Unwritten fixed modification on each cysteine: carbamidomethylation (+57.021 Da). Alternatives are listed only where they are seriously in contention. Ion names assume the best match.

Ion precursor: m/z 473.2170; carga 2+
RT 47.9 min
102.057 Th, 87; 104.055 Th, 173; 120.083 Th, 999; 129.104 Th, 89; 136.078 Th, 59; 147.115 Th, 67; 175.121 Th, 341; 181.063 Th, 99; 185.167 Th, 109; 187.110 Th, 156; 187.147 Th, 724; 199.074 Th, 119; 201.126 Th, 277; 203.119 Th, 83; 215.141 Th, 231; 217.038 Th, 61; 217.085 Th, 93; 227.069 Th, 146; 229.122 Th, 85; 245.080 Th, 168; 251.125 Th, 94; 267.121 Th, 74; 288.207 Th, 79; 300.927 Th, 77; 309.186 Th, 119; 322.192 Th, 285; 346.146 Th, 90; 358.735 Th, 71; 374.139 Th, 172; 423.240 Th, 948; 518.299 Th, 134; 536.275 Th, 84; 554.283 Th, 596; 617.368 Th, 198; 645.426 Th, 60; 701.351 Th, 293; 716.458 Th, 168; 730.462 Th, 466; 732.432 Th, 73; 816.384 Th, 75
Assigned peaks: 120.083 = imm F | 423.240 = y3 | 554.283 = y4 | 175.121 = y1 | 701.351 = y5 | 322.192 = y2 | 104.055 = imm M | 374.139 = b3-H2O | 245.080 = b2 | 227.069 = b2-H2O | 217.085 = a2 | 102.057 = a1 | 536.275 = y4-H2O | 816.384 = y6
Likeliest peptide: EDFMTFR, probability 0.99
Formula: C42H60N10O13S; Explained intensity: 54%; Bonds covered: 6 of 6; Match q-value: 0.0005; Species: Carnobacterium maltaromaticum; Precursor neutral mass: 944.419 Da; Residues the ladder does not order: none

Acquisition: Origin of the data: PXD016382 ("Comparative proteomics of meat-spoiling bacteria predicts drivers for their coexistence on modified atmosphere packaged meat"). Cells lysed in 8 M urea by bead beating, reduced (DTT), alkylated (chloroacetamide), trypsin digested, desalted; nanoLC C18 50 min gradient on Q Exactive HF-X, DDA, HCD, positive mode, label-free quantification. Peptides were generated by digestion with trypsin. Fragmentation was carried out by HCD, with Q Exactive HF-X as the instrument.